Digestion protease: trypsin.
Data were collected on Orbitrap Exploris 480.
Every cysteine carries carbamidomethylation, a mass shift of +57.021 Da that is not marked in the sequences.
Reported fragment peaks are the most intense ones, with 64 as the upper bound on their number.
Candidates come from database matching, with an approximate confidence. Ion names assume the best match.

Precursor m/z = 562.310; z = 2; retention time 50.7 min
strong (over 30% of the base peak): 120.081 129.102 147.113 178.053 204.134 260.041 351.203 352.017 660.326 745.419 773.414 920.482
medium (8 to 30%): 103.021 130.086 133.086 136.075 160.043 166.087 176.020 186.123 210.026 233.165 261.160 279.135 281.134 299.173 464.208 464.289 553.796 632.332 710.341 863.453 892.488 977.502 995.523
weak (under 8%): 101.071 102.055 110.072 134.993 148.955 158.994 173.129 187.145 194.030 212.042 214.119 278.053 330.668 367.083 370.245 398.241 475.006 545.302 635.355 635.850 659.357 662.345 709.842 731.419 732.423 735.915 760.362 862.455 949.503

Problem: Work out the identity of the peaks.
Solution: y1+ +K at 147.113; y2+ +G at 204.134; y3+ +F at 351.203; y4+ +I at 464.289; b3+ +RCF at 464.208; b4++ +P at 281.134; b5+ +V at 660.326; b5++ at 330.668; b6+ +I at 773.414; b7+ +F at 920.482; b8+ +G at 977.502; y1-H2O+ at 129.102; y1-NH3+ at 130.086; y2-H2O+ at 186.123; a5+ at 632.332; a6+ at 745.419; a7+ at 892.488; a8+ at 949.503; precursor-NH3++ at 553.796; int. IF-CO at 233.165; int. IF at 261.160; imm. F at 120.081

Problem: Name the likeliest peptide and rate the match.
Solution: {"RCFPVIFGK": "99%"}

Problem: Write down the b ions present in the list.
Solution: b3, b4, b5, b6, b7 and b8.

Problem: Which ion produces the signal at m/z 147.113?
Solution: m/z 147.113 represents y1+, namely the last residue (K), charge 1+.

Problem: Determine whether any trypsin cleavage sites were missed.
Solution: The chain stayed uncut after R1, which makes 1.

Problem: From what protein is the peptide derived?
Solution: Melanoma-associated antigen 4 (MAGEA4, P43358), residues 146 to 154.